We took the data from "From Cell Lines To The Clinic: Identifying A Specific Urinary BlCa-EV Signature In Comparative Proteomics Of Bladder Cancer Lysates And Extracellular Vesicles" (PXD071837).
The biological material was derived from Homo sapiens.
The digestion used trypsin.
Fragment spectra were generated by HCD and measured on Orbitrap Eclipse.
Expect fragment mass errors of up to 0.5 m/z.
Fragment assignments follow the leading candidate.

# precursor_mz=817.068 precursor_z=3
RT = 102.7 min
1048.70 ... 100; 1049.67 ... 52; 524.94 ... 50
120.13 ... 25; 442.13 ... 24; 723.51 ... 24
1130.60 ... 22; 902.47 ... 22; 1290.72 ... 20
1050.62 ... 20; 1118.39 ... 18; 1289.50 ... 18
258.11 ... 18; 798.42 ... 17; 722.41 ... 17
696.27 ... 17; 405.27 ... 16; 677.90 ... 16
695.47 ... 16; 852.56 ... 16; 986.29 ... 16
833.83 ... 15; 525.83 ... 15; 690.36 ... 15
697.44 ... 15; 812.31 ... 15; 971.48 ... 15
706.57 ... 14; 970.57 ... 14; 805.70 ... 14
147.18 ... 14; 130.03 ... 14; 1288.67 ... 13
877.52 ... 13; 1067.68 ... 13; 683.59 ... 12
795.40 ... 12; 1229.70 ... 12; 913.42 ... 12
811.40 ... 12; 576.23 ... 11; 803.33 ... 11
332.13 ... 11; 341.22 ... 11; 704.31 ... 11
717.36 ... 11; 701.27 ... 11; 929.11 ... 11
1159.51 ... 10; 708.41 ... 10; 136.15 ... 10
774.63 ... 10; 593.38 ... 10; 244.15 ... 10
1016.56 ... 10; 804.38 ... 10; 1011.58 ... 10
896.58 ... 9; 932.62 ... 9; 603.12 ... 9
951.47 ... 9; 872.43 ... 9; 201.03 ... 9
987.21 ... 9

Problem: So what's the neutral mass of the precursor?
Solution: 2448.182 Da [(m/z − 1.00728) × 3].

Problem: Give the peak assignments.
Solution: 147.18 is y1; 723.51 is y6; 852.56 is y7; 951.47 is y8; 1048.70 is y9; 524.94 is y9 2+; 1290.72 is y11; 877.52 is y15 2+; 258.11 is b2; 405.27 is b3; 696.27 is b5; 1159.51 is b9; 1288.67 is b10; 701.27 is b11 2+; 932.62 is b15 2+ or y16-H2O 2+; 120.13 is imm. F; 136.15 is imm. Y; 1049.67 is y9 M+1

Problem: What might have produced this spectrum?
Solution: {"PC[Carbamidomethyl]FYQNFSDEIPVEHQVLVK": "99%"}